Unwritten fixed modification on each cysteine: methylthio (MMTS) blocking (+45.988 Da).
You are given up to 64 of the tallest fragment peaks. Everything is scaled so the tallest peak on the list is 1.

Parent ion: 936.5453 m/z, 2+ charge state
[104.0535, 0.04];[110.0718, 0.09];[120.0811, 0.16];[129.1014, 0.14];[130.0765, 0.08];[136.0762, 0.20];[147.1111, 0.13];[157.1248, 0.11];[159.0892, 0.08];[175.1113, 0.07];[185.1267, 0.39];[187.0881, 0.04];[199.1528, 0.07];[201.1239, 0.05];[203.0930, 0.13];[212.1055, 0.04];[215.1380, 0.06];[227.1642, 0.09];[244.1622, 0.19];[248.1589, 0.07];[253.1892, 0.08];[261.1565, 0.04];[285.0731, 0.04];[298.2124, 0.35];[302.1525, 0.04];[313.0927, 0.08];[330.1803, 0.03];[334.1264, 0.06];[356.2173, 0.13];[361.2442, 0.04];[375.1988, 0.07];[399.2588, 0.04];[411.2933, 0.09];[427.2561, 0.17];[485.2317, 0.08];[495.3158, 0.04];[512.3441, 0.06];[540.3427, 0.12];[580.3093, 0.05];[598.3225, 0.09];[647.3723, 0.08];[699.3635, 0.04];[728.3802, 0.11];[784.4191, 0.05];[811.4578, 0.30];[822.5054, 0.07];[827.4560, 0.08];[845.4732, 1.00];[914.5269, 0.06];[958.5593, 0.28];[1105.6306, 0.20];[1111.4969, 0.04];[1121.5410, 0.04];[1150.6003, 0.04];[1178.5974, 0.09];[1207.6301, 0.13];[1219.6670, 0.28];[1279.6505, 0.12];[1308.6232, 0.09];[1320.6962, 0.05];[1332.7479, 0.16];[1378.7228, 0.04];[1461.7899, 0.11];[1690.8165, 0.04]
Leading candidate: LALLELNFLPTGGTALTK, 99%
PTMs: none | Molecular formula: C87H146N20O25 | Matched intensity: 57% | Cleavages seen: 12 of 17 | Protein: 26S proteasome non-ATPase regulatory subunit 8 (PSMD8, A0A8V0Y2J6) | Protein positions: 48-65 | Observed mass: 1871.076 Da | Residues the ladder does not order: L1-A2, P10-T11, G12-A15
Ions assigned:
120.0811 Imm-F
129.1014 y1-H2O
147.1111 y1
185.1267 b2
215.1380 internal-LT
248.1589 y2
298.2124 b3
356.2173 internal-LLE
361.2442 y3
411.2933 b4
427.2561 internal-ALLE
485.2317 internal-PTGGTA
512.3441 a5
540.3427 b5
647.3723 y7
827.4560 y9-H2O
845.4732 y9
914.5269 b8
958.5593 y10
1105.6306 y11
1219.6670 y12
1332.7479 y13
1461.7899 y14

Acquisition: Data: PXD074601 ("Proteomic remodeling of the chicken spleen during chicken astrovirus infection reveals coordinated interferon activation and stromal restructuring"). Organism: Gallus gallus. Sample conditions: strain: specific-pathogen-free White Leghorn; material: spleen; time: 4 days post-infection. Peptides were generated by digestion with trypsin. Note that the instrument was Q Exactive.